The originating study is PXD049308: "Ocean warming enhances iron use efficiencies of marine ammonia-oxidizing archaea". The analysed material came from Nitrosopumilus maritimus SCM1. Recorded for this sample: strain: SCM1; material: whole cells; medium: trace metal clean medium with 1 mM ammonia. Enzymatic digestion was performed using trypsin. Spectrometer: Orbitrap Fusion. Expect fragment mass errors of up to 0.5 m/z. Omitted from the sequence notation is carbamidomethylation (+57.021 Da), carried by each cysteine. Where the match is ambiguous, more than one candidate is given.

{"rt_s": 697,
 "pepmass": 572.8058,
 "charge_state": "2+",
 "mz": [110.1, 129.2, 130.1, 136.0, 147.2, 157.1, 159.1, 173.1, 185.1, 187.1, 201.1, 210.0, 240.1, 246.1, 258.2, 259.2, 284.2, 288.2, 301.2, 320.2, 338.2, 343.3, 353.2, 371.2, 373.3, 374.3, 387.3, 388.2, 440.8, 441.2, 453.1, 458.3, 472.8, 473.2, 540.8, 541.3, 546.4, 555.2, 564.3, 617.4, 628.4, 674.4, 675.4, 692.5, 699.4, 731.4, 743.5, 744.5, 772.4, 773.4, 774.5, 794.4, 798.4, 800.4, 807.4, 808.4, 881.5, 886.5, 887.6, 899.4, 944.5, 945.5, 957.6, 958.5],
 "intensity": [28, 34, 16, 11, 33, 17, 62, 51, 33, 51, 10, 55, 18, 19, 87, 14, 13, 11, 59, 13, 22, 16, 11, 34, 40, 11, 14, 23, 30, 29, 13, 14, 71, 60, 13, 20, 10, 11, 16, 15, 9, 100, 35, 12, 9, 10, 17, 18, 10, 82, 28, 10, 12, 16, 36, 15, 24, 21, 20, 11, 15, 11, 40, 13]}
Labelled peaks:
472.8: y8++
173.1: a2
807.4: y7
129.2: y1-H2O
147.2: y1
110.1: immonium H
881.5: b8-H2O
338.2: b3
246.1: y2
800.4: b7
808.4: y7 M+1
944.5: y8
453.1: b4
320.2: b3-H2O
692.5: y6
899.4: b8
945.5: y8 M+1
201.1: b2
Peptide candidates:
* SIHDSLM[Oxidation]VVK: 0.99
Modified residues: oxidation on M7 | Elemental formula: C49H85N13O16S | Monoisotopic mass: 1143.5958 Da | Error: +1.1 ppm | Explained intensity: 26% | Cleavages seen: 6 of 9 | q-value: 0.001 | Organism: Nitrosopumilus maritimus | Precursor neutral mass: 1143.597 Da